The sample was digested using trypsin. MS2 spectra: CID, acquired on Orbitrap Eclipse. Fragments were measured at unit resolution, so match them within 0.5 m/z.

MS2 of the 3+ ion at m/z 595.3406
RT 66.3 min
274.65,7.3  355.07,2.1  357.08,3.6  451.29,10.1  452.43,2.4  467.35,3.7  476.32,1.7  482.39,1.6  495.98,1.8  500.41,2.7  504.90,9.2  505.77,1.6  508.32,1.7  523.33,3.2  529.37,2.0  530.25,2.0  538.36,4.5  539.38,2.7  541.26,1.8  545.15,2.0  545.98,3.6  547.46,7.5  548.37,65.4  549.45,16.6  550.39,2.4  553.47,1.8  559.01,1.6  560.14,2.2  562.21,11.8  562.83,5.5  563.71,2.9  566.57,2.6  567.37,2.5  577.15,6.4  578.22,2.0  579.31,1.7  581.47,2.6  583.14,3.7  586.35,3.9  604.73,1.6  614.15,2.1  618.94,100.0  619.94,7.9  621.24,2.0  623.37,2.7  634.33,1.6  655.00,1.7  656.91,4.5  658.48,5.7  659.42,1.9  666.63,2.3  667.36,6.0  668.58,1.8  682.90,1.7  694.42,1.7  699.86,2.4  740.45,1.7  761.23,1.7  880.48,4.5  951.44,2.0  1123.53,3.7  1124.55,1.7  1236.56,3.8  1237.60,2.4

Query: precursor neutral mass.
1783.000 Da, which is the difference m/z − 1.00728 multiplied by 3.

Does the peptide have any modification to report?
Yes, it has a TMTpro tag on the N-terminus and a TMTpro tag on K10.

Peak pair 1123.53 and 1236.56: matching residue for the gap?
The separation is 113.03, consistent with leucine or isoleucine (L/I) at residue mass 113.08.

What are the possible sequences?
1. (+304.21)-LEFGEENLPK(+304.21) (confidence 99%)

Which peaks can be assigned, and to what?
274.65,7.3 [n/a]  355.07,2.1 [n/a]  357.08,3.6 [n/a]  451.29,10.1 [y1]  452.43,2.4 [y1 isotope]  467.35,3.7 [n/a]  476.32,1.7 [n/a]  482.39,1.6 [n/a]  495.98,1.8 [n/a]  500.41,2.7 [n/a]  504.90,9.2 [b6^2+]  505.77,1.6 [n/a]  508.32,1.7 [n/a]  523.33,3.2 [n/a]  529.37,2.0 [b2-H2O]  530.25,2.0 [n/a]  538.36,4.5 [n/a]  539.38,2.7 [n/a]  541.26,1.8 [n/a]  545.15,2.0 [n/a]  545.98,3.6 [y7^2+]  547.46,7.5 [b2]  548.37,65.4 [y2]  549.45,16.6 [y2 isotope]  550.39,2.4 [n/a]  553.47,1.8 [n/a]  559.01,1.6 [n/a]  560.14,2.2 [n/a]  562.21,11.8 [b7^2+]  562.83,5.5 [n/a]  563.71,2.9 [n/a]  566.57,2.6 [n/a]  567.37,2.5 [n/a]  577.15,6.4 [n/a]  578.22,2.0 [n/a]  579.31,1.7 [n/a]  581.47,2.6 [n/a]  583.14,3.7 [n/a]  586.35,3.9 [n/a]  604.73,1.6 [n/a]  614.15,2.1 [n/a]  618.94,100.0 [b8^2+]  619.94,7.9 [n/a]  621.24,2.0 [n/a]  623.37,2.7 [n/a]  634.33,1.6 [n/a]  655.00,1.7 [n/a]  656.91,4.5 [n/a]  658.48,5.7 [b9-H2O^2+]  659.42,1.9 [n/a]  666.63,2.3 [n/a]  667.36,6.0 [b9^2+]  668.58,1.8 [n/a]  682.90,1.7 [n/a]  694.42,1.7 [b3]  699.86,2.4 [n/a]  740.45,1.7 [n/a]  761.23,1.7 [n/a]  880.48,4.5 [b5]  951.44,2.0 [n/a]  1123.53,3.7 [b7]  1124.55,1.7 [b7 isotope]  1236.56,3.8 [b8]  1237.60,2.4 [n/a]

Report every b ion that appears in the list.
b2, b3, b5, b6, b7, b8 and b9.

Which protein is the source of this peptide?
A-kinase anchor protein 9 (AKAP9, Q99996), residues 1290 to 1299.

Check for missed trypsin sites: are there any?
It has none.

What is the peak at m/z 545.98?
The peak at m/z 545.98 is the ion y7^2+, which here means the last 7 residues (GEENLPK), charge 2+.